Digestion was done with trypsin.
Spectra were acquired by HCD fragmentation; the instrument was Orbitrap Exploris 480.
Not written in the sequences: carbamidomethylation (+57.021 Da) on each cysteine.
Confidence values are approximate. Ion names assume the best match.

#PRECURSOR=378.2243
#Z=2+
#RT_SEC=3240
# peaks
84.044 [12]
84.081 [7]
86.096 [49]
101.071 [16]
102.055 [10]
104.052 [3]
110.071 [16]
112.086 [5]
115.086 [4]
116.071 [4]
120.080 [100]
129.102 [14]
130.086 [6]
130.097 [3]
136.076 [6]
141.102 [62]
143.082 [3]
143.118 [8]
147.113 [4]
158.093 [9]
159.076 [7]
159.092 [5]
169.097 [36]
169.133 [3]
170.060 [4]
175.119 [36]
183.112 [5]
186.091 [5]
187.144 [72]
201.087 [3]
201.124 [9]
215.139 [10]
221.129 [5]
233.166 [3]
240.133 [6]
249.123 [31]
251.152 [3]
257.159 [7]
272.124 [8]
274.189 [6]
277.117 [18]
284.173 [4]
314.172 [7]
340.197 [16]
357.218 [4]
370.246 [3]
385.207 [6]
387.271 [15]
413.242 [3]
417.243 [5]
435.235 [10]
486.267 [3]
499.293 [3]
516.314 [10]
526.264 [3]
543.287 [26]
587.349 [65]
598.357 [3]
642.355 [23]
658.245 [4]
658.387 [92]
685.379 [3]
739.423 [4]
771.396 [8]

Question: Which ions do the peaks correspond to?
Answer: immonium E-H2O (84.044) | immonium L/I (86.096) | immonium E (102.055) | immonium R-NH3 (112.086) | int AA-CO (115.086) | a2+ (141.102) | int AA (143.082) | y1-NH3+ (158.093) | b2+ (169.097) | y1+ (175.119) | int AE (201.087) | b3+ (240.133) | y2-NH3+ (257.159) | int AAE (272.124) | y2+ (274.189) | int AEL (314.172) | y3-NH3+ (370.246) | int AAEL (385.207) | y3+ (387.271) | y4+ (516.314) | y5+ (587.349) | y6+ (658.387)

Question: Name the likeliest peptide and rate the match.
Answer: PAAELVR
Match probability: 99%
Other candidates: none in contention

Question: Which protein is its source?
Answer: 2-nitropropane dioxygenase, NPD (Rmet_3674, Q1LH30), residues 295 to 301.